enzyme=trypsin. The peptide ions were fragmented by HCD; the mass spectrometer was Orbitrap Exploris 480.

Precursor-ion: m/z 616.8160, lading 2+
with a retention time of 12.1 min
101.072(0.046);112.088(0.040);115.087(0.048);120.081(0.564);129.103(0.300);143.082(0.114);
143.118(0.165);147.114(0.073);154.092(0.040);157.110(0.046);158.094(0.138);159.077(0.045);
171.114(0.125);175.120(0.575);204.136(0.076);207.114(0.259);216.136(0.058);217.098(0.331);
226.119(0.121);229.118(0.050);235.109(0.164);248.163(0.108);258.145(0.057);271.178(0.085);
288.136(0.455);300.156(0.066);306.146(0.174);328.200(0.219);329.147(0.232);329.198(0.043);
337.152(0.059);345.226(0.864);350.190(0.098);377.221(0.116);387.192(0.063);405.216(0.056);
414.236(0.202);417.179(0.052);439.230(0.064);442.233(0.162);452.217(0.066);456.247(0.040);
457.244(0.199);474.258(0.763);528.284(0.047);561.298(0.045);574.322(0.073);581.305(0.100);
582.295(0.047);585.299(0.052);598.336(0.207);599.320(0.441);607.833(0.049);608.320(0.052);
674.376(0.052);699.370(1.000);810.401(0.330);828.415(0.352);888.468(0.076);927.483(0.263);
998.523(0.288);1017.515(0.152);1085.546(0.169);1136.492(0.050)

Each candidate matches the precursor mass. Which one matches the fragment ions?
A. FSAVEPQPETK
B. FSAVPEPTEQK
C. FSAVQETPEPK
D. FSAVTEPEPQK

Answer: A (FSAVEPQPETK).

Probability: 0.99
Assignments: 147.114 y1 +K; 248.163 y2 +T; 474.258 y4 +PE; 699.370 y6 +PQ; 350.190 y6 2+; 828.415 y7 +E; 927.483 y8 +V; 998.523 y9 +A; 1085.546 y10 +S; 235.109 b2 +FS; 306.146 b3 +A; 405.216 b4 +V; 129.103 y1-H2O; 456.247 y4-H2O; 810.401 y7-H2O; 217.098 b2-H2O; 288.136 b3-H2O; 207.114 a2; 377.221 a4; 143.118 internal AV-CO; 159.077 internal SA; 171.114 internal AV; 226.119 internal PQ; 229.118 internal VE; 258.145 internal SAV; 300.156 internal AVE; 387.192 internal SAVE; 452.217 internal EPQP; 101.072 imm. Q; 120.081 imm. F